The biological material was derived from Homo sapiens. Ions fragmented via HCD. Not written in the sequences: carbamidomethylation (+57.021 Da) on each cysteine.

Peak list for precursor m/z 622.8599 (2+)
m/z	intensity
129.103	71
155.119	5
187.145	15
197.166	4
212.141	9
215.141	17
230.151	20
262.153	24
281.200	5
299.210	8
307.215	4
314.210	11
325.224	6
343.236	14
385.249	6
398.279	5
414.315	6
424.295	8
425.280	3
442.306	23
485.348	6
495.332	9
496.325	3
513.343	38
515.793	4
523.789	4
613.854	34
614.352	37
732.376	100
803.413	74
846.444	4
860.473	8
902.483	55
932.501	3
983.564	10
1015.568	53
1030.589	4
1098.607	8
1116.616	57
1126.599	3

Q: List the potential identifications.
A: KTIVAPMLESR (secure, 99%)

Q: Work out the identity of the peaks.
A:
* 187.145 = internal TI-CO
* 212.141 = b2-H2O
* 215.141 = internal TI
* 230.151 = b2
* 262.153 = y2
* 314.210 = internal TIV
* 325.224 = b3-H2O
* 343.236 = b3
* 385.249 = internal TIVA
* 424.295 = b4-H2O
* 425.280 = b4-NH3
* 442.306 = b4
* 485.348 = a5
* 495.332 = b5-H2O
* 513.343 = b5
* 613.854 = precursor-H2O++
* 614.352 = precursor-NH3++
* 732.376 = y6
* 803.413 = y7
* 902.483 = y8
* 983.564 = b9
* 1015.568 = y9
* 1098.607 = y10-H2O
* 1116.616 = y10